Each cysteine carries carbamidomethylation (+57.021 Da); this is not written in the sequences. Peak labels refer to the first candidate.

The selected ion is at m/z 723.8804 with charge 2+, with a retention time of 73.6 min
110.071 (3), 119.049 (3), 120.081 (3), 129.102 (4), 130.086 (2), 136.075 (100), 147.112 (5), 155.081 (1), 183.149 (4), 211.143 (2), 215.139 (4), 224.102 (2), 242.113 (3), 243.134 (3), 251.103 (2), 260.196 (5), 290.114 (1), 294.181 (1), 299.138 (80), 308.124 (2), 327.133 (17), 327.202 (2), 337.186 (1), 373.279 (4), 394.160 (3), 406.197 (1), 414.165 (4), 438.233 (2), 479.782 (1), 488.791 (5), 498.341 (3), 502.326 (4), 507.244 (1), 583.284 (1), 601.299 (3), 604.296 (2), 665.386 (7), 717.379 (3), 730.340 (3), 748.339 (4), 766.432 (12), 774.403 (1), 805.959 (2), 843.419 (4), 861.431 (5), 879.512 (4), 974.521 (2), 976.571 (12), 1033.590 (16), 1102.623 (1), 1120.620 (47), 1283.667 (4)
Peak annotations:
* 147.11 = y1+ +K
* 260.20 = y2+ +L
* 373.28 = y3+ +I
* 502.33 = y4+ +E
* 665.39 = y5+ +Y
* 766.43 = y6+ +T
* 879.51 = y7+ +L
* 976.57 = y8+ +P
* 488.79 = y8++
* 1033.59 = y9+ +G
* 1120.62 = y10+ +S
* 327.13 = b2+ +YY
* 414.17 = b3+ +S
* 129.10 = y1-H2O+
* 130.09 = y1-NH3+
* 479.78 = y8-H2O++
* 1102.62 = y10-H2O+
* 299.14 = a2+
* 155.08 = GP internal
* 183.15 = PL-CO internal
* 211.14 = PL internal
* 215.14 = LT internal
* 224.10 = SGP-H2O internal
* 242.11 = SGP internal
* 243.13 = EI internal
* 251.10 = YS internal
* 290.11 = YSG-H2O internal
* 308.12 = YSG internal
* 394.16 = TYE internal
* 406.20 = YEI internal
* 507.24 = LTYE internal
* 604.30 = PLTYE internal
* 717.38 = PLTYEI internal
* 136.08 = imm(Y)
Proposed sequence: YYSGPLTYEILK [very high]
PTMs: none; Chemical formula: C70H103N13O20; Error: +1.4 ppm; Share of listed intensity explained: 88%; Cleavages seen: 10 of 11; Protein's organism: Nasonia vitripennis; Stretches of unproven order: none

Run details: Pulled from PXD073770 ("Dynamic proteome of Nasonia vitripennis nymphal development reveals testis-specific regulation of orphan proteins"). The sample originates from Nasonia vitripennis. Digestion: trypsin. Mass spectrometer: Q Exactive HF.